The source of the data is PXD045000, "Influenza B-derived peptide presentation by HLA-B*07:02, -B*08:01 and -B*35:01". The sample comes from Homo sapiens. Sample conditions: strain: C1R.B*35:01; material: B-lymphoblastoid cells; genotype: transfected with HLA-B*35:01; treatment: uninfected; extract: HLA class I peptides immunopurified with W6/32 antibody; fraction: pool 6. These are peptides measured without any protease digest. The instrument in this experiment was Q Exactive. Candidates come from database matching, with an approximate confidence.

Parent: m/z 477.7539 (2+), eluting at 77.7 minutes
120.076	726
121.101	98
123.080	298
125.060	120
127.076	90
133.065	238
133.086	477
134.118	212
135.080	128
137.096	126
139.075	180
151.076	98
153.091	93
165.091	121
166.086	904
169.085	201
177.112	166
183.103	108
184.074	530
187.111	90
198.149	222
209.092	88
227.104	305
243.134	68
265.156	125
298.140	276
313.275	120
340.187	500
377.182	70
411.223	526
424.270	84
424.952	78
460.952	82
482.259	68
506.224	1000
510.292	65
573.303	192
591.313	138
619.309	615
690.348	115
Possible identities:
* TFQELAVF [possible, 50%]
* (-17.03)-QPAPELAVF [possible, 40%]
The evidence is split between these peptides.
Neutral mass: 953.493 Da
What each peak is under the best match:
y1: 166.086
y2: 265.156
b3: 377.182
b4: 506.224
a5: 591.313
b5: 619.309
b6: 690.348